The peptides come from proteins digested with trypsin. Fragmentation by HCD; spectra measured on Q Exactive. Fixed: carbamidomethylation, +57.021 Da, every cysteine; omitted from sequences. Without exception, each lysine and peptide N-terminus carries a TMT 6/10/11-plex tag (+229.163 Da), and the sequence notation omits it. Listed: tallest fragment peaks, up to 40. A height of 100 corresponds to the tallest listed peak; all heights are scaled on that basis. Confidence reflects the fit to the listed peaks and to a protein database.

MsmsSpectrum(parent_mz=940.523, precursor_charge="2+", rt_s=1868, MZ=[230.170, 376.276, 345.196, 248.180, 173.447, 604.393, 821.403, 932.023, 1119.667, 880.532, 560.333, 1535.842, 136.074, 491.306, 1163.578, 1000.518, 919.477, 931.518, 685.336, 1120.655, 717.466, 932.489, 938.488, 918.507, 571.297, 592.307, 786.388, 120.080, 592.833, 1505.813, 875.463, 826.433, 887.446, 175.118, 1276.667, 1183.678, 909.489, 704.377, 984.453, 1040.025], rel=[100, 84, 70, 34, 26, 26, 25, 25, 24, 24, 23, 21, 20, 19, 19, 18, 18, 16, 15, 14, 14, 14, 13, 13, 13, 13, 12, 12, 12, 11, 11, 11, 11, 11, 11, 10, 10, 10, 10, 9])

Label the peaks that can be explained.
136.074: Y immonium, 230.170: cleaved tag, 345.196: b1, 376.276: y1, 491.306: y2, 571.297: b3, 604.393: y3, 685.336: b4, 717.466: y4, 786.388: b5, 880.532: y5, 887.446: b6, 931.518: parent-H2O(2+), 932.023: parent-NH3(2+), 1000.518: b7, 1163.578: b8, 1276.667: b9, 1535.842: y11

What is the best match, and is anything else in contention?
DPENTTLYILDK (99%)

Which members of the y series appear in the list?
y1, y2, y3, y4, y5 and y11.

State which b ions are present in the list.
b1, b3, b4, b5, b6, b7, b8 and b9.